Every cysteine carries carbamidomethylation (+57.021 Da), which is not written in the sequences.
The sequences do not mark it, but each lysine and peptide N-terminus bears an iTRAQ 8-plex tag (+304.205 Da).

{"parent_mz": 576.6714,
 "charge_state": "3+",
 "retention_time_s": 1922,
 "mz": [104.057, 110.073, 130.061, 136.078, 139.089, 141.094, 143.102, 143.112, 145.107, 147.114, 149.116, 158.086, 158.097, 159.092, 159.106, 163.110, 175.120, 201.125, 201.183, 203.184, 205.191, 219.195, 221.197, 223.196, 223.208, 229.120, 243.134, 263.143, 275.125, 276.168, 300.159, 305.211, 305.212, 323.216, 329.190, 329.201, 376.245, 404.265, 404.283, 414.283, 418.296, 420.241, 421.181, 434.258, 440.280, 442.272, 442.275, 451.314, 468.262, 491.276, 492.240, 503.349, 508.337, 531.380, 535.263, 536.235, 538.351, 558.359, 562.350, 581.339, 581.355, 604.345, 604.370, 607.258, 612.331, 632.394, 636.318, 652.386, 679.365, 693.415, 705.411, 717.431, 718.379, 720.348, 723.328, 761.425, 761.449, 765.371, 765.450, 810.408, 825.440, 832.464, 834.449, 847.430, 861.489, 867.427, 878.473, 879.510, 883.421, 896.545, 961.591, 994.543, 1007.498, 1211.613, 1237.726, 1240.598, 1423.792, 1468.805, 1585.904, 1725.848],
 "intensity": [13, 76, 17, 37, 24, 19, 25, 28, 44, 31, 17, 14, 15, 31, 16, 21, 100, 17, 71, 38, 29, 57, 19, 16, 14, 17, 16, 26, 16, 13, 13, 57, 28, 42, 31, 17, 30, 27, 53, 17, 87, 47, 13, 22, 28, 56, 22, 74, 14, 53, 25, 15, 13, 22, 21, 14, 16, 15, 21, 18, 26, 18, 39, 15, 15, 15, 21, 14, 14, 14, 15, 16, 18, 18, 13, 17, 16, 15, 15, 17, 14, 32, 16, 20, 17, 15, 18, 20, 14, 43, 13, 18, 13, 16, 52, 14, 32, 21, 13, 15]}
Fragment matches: 175.120 y1, 305.211 whole tag, 329.190 y3, 376.245 b1, 468.262 y4-17, 491.276 b2, 581.355 y5-17, 604.370 b3, 717.431 b4, 832.464 b5, 879.510 y8-17, 896.545 y8, 994.543 y9-17, 1237.726 y11
Best hit: ADILDNALLRPGR
Reliability: almost certain, 99%
PTMs: only the fixed ones; Chemical formula: C68[13C]7H130N23[15N]O22; Share of listed intensity explained: 21%; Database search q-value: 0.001; Protein: AAA+ ATPase domain-containing protein (SPG7, A0ABI7VR25); Location: 477-489

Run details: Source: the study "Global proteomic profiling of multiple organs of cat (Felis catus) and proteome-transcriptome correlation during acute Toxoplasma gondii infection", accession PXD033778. organism=Felis catus. Conditions of this sample: time: 7 days post-infection. Digestion of the proteins employed trypsin. These spectra were measured on TripleTOF 5600.